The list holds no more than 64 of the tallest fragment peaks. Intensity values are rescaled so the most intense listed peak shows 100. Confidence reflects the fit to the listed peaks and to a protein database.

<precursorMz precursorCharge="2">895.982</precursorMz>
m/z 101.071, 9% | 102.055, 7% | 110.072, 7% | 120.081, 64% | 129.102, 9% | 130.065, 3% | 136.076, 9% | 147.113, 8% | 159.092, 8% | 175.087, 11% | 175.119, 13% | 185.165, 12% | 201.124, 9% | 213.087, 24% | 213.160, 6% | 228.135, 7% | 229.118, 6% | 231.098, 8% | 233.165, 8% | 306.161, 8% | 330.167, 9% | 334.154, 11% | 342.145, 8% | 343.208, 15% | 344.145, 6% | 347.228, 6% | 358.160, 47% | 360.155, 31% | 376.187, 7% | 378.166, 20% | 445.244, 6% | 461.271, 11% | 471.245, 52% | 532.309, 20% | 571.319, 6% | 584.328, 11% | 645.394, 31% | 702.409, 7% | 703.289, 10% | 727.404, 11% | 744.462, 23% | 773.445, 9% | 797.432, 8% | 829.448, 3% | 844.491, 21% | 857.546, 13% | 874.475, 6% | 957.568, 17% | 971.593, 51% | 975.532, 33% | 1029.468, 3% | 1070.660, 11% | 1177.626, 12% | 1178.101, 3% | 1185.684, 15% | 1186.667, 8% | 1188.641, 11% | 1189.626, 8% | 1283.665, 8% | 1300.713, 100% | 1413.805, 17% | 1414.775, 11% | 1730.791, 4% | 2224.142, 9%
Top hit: ETFLDDVNLVLANSIK
Probability correct: 99%
Not ruled out: none
Calculated monoisotopic mass: 1789.9462 Da; Bond coverage: 13 of 15; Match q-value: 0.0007; Protein's organism: Gallus gallus; Observed mass: 1789.949 Da
Fragment ions:
ion	m/z
a1	102.055
imm(F)	120.081
y1-H2O	129.102
y1	147.113
int(LV-CO)	185.165
int(SI)	201.124
b2-H2O	213.087
int(LV)	213.160
int(NL)	228.135
int(LD)	229.118
b2	231.098
int(LDD)	344.145
y3	347.228
b3-H2O	360.155
int(FLD)	376.187
b3	378.166
y4	461.271
y5	532.309
y6	645.394
b6-H2O	703.289
y7	744.462
y8	857.546
y9	971.593
y10	1070.660
y11	1185.684
y12	1300.713
y13	1413.805

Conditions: Source organism: Gallus gallus. Sample details: material: mitotic chromosome scaffold; silac mix: SMC2 on versus SMC2 off. Digestion of the proteins employed trypsin. Note that the instrument was LTQ Orbitrap Velos.